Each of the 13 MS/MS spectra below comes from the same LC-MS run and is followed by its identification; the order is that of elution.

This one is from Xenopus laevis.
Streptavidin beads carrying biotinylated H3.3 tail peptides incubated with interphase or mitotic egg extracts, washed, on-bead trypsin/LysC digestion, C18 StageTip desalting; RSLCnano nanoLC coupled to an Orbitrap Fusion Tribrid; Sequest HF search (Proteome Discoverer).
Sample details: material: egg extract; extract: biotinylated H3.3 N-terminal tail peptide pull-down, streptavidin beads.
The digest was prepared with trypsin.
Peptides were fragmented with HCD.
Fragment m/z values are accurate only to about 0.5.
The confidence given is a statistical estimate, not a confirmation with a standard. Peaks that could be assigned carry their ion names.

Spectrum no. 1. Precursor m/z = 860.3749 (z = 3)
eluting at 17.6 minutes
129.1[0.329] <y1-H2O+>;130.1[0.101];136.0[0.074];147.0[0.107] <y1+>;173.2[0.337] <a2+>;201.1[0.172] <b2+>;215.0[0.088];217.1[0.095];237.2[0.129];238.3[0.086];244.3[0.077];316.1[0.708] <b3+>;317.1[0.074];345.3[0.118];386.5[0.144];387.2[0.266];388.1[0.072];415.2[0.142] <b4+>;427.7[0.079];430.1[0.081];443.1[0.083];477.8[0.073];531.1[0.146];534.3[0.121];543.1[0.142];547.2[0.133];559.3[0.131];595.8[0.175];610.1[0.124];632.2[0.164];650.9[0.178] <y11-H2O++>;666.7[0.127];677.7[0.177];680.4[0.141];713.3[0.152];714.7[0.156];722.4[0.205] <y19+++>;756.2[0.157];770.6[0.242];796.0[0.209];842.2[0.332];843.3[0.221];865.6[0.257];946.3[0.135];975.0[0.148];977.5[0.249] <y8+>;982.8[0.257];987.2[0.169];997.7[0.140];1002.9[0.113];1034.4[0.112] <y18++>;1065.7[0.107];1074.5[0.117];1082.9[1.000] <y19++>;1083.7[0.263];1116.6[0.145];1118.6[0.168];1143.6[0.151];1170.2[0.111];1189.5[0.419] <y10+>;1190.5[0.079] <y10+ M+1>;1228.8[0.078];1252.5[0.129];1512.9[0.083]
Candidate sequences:
#1 SLDVPESESDDSEPDESETKQQK: 0.90
Elemental formula: C103H163N27O50

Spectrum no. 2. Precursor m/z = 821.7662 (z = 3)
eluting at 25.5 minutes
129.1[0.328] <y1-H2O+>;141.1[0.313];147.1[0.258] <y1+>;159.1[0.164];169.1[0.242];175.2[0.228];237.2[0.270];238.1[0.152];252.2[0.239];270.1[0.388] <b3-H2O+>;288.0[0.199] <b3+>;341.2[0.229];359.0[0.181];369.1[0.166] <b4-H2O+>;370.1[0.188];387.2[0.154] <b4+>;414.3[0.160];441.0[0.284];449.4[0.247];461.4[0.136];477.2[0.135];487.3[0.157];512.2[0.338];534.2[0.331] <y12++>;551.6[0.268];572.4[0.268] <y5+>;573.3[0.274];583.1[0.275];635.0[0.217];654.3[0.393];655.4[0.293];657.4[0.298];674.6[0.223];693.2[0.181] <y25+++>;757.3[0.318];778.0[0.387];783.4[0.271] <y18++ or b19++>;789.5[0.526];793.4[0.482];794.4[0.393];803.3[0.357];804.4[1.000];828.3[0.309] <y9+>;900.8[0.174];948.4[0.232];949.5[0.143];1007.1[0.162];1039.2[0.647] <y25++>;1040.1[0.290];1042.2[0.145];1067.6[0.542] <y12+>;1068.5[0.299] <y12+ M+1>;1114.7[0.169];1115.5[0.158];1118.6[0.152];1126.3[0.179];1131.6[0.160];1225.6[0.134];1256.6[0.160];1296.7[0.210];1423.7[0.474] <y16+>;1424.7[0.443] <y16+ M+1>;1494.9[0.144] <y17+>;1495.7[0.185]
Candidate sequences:
#1 LSSVPSGGAAAAAPASTPAAGGAAPAEKK: 0.90
Elemental formula: C105H175N31O37
Source protein: Large ribosomal subunit protein P2 (rplp2l.S, A4FVF5)

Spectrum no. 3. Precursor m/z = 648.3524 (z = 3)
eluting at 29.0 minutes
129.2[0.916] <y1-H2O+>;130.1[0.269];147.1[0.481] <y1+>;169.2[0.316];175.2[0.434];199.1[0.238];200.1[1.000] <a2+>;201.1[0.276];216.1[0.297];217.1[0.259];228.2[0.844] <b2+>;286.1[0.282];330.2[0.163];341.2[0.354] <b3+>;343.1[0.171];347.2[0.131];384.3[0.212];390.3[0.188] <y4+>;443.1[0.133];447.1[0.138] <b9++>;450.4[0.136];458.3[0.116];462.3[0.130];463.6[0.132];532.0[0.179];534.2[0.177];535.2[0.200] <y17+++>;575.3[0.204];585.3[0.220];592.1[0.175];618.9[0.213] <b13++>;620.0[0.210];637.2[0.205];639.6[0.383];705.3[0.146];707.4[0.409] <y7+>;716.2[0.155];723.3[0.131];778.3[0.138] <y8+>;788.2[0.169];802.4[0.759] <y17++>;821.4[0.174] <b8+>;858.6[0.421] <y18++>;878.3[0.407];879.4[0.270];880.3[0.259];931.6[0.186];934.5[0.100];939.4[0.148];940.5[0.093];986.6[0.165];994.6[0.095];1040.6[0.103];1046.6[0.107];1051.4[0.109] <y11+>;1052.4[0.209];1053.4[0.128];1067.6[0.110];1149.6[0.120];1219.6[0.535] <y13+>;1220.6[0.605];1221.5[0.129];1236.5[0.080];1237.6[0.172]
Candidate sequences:
#1 NILPASKPASSVASTEVSGK: 0.99
Elemental formula: C83H143N23O30

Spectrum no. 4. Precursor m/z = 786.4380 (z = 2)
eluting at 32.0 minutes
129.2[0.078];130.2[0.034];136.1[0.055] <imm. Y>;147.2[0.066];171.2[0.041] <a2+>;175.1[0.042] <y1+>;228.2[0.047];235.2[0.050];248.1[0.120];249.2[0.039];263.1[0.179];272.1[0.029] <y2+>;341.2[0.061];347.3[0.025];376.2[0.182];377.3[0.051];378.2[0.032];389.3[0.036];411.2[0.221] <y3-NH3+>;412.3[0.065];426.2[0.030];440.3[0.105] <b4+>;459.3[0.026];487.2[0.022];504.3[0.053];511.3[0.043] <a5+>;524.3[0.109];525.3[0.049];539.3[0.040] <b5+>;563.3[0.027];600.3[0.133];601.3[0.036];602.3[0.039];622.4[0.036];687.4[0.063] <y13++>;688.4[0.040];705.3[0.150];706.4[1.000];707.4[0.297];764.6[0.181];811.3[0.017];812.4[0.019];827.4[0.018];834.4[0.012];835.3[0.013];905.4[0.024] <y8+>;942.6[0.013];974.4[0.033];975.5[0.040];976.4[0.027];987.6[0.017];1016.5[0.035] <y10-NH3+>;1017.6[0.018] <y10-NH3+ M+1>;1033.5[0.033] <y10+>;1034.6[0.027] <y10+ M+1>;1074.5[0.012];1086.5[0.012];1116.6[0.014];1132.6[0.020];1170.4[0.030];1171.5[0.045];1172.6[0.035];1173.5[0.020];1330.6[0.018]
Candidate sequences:
#1 TPQLVGAAVGYSRPR: 0.90
Elemental formula: C69H114N22O20

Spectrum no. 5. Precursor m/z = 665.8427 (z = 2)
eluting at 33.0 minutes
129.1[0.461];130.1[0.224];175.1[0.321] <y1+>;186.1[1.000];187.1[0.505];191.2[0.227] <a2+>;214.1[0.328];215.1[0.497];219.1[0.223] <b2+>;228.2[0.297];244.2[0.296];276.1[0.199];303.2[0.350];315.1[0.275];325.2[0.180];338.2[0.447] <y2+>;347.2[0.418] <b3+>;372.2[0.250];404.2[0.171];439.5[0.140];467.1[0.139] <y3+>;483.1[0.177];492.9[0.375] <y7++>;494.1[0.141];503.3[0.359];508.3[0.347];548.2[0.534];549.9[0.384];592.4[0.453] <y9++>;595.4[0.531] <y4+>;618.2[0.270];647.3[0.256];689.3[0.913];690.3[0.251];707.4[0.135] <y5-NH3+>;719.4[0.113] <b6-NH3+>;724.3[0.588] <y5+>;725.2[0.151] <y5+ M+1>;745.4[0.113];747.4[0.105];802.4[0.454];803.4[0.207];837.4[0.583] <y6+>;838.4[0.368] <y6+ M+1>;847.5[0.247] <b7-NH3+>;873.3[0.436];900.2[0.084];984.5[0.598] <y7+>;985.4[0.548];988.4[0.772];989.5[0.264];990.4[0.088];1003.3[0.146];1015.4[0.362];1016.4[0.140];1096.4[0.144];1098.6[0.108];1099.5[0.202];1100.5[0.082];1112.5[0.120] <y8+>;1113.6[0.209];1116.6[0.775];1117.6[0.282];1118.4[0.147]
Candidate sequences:
#1 FAQFLEKEYR: 0.99
Elemental formula: C63H91N15O17
Source protein: Alpha-1,4 glucan phosphorylase (pygl.L, A0A974C865)

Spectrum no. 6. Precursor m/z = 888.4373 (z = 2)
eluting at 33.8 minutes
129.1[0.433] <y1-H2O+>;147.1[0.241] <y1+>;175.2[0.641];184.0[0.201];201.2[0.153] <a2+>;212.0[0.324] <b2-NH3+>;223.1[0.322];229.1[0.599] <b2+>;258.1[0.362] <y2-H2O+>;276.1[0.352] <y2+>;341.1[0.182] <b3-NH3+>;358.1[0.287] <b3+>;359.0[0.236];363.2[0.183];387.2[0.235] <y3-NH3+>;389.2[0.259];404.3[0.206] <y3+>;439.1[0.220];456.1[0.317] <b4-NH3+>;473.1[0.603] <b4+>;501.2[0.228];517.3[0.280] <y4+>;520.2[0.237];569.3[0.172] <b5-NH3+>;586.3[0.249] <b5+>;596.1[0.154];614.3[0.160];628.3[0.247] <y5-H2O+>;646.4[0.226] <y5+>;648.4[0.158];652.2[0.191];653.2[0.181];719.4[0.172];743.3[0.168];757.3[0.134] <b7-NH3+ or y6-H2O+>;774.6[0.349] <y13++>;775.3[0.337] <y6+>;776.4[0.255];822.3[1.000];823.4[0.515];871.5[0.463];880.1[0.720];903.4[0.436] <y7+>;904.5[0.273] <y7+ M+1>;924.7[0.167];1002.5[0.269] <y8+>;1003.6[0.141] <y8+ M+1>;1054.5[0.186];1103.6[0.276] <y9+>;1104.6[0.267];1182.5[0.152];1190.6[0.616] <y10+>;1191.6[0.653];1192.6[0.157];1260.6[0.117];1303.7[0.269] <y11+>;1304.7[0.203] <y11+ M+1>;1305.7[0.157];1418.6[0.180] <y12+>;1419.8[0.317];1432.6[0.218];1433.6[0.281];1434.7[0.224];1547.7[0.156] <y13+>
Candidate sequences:
#1 NNEDLSTVKEELQEK: 0.99
Elemental formula: C73H122N20O31

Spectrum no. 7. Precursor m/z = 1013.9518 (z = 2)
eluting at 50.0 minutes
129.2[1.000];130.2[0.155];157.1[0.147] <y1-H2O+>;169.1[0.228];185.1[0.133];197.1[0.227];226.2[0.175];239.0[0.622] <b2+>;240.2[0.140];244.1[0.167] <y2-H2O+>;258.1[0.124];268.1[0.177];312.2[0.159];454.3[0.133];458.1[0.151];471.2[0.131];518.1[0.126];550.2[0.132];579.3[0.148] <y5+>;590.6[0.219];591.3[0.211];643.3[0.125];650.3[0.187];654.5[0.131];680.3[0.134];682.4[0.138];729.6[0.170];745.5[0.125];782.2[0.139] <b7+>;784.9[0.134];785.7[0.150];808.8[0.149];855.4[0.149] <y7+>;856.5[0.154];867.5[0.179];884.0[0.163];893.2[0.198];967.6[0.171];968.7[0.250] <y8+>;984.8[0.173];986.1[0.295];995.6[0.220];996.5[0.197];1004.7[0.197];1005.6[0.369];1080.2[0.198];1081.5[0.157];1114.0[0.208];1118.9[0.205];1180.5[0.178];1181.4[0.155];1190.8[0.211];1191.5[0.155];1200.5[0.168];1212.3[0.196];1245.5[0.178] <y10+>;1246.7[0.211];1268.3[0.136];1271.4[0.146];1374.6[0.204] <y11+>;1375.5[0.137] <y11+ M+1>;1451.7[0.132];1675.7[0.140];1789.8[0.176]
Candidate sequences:
#1 THNSNVEYNIFEGMESR: 0.90
Elemental formula: C85H127N25O31S

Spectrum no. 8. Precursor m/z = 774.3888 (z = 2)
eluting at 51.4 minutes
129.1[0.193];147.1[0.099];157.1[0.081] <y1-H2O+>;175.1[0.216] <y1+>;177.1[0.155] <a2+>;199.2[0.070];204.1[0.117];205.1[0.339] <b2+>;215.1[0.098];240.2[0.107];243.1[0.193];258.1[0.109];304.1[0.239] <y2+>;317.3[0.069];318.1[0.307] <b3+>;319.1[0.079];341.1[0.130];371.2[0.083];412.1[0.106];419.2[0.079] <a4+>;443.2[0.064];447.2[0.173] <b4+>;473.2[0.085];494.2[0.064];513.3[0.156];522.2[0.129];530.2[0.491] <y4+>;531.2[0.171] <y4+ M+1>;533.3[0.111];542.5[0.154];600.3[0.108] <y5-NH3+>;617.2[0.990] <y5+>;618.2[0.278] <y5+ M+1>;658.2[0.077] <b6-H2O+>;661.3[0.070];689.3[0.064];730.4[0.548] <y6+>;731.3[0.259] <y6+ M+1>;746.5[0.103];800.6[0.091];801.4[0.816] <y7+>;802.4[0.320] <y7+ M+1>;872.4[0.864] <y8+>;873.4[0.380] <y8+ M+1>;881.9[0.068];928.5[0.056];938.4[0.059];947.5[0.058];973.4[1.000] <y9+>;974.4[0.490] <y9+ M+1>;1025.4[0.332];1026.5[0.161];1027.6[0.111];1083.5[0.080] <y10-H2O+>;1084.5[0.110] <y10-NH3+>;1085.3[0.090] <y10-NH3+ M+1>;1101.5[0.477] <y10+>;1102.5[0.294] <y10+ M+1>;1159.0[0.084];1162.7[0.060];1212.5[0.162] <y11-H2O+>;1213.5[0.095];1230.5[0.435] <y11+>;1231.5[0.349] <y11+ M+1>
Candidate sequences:
#1 GFIEQTAALSPEER: 0.99
Elemental formula: C67H106N18O24

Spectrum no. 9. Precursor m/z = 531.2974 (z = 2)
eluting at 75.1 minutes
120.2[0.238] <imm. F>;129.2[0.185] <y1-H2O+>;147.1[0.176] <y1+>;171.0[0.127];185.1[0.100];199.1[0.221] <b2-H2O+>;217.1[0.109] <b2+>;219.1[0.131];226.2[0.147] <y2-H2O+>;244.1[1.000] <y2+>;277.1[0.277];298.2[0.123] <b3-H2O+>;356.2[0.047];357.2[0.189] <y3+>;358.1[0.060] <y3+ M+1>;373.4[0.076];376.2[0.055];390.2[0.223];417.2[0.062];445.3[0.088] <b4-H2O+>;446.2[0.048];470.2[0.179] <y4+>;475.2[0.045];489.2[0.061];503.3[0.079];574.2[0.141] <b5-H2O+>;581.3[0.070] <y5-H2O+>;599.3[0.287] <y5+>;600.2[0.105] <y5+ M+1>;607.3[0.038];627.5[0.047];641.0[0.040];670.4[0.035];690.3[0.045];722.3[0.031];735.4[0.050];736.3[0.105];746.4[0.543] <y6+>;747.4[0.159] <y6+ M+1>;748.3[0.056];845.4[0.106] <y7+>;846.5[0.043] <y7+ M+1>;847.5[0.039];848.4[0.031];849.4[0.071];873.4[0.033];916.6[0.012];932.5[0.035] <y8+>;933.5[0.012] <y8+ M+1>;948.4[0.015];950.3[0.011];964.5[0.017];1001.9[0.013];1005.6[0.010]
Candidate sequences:
#1 ESVFELLPK: 0.99
Elemental formula: C50H80N10O15

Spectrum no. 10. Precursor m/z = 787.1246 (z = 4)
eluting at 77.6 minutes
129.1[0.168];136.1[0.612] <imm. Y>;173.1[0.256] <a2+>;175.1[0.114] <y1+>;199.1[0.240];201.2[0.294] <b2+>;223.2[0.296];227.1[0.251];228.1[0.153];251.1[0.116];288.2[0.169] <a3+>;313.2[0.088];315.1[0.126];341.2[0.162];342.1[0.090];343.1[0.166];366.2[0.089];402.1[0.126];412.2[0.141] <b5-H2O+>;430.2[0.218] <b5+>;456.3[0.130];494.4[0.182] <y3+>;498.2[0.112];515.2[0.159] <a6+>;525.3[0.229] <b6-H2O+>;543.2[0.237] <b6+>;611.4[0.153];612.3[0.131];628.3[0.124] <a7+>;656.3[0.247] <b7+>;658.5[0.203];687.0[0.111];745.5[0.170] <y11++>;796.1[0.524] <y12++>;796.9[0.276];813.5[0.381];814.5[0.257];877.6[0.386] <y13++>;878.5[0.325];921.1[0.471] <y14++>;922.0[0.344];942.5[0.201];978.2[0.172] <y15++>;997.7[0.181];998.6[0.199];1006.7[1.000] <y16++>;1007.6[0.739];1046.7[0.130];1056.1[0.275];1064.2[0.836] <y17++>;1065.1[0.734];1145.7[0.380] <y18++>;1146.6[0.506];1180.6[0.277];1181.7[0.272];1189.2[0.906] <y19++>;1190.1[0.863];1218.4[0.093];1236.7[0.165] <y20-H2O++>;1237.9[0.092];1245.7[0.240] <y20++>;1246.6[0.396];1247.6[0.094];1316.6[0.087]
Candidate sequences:
#1 LSDGGLLLSYDGNSYTTYMKEEVDRYR: 0.99
Elemental formula: C137H209N35O48S
Source protein: acetyl-CoA carboxylase (LOC108715603, A0A1L8HZX3)

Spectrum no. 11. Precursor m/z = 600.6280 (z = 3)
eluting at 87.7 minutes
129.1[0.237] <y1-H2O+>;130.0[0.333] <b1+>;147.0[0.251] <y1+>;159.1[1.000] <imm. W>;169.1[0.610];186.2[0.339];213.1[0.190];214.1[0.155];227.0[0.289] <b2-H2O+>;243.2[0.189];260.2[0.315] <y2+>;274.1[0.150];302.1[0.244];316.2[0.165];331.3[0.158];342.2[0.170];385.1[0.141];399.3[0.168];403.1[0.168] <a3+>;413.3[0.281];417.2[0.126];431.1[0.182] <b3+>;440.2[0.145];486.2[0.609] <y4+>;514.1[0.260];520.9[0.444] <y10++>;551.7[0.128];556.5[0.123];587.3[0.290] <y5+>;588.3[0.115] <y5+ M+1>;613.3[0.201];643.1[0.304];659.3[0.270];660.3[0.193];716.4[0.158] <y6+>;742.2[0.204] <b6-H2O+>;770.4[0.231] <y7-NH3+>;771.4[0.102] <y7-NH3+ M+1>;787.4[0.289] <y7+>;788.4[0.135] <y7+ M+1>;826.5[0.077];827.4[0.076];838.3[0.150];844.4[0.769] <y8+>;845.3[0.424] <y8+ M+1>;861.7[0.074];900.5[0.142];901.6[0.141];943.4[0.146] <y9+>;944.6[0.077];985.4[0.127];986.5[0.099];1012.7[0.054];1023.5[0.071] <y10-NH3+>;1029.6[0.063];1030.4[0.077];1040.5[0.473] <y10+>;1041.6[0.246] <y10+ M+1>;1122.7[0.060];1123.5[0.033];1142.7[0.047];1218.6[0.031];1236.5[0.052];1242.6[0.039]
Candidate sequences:
#1 [+42.0106]-SDWETVPVGAETPEIK: 0.99
Elemental formula: C80H122N18O29
Source protein: Small ribosomal subunit protein uS7 (rps5.L, A0A974C764)

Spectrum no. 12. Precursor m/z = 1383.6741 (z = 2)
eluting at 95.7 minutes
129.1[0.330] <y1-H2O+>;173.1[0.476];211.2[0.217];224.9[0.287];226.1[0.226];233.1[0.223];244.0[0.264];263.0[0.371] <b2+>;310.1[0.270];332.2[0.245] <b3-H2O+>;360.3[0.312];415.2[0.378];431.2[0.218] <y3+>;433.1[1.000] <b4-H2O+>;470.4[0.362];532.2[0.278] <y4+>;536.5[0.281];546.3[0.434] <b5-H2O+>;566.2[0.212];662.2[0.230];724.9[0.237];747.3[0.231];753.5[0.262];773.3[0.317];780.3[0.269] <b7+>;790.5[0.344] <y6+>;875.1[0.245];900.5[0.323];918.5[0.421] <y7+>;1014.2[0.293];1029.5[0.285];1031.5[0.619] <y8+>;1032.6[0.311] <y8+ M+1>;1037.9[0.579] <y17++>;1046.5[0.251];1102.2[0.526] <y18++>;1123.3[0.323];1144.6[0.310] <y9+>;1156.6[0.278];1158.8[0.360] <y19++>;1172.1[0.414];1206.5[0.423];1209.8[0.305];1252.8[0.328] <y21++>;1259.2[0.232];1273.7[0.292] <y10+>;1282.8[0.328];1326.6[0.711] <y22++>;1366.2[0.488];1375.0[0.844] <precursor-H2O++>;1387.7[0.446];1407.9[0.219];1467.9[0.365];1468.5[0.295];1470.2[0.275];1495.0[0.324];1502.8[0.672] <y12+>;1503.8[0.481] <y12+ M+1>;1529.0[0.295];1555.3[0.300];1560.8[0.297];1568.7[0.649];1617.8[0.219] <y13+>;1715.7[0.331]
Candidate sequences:
#1 DFSTIESQLQDTQELLQEETRQK: 0.99
Elemental formula: C116H188N32O46
Source protein: Myosin-9 (myh9.S, A0A1L8GGP5)

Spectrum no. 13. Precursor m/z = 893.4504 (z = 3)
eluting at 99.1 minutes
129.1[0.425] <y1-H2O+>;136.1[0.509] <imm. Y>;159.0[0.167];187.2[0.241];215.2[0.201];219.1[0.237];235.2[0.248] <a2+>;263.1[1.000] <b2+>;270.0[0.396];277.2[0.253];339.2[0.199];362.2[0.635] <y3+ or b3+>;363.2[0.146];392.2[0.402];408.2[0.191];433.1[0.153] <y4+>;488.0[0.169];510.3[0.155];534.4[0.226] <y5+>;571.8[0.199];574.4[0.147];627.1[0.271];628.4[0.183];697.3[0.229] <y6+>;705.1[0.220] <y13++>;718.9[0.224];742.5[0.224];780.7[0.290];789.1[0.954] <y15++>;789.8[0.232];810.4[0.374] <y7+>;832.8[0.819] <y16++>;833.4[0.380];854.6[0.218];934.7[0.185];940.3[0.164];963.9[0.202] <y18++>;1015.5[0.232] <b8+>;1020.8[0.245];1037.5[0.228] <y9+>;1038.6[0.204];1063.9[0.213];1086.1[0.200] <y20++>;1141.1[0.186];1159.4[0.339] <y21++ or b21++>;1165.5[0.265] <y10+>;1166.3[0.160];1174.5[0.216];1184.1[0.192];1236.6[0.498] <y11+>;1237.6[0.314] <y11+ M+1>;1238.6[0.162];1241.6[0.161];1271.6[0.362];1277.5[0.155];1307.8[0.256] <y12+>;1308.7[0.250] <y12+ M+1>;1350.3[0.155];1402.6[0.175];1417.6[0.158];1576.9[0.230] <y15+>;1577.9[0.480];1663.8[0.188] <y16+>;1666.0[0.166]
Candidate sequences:
#1 FDVFEDYVSPATAAQNLLYTASKK: 0.99
Elemental formula: C123H184N28O39
Source protein: Importin-8-like (ipo8.L, A0A8J0UPV6)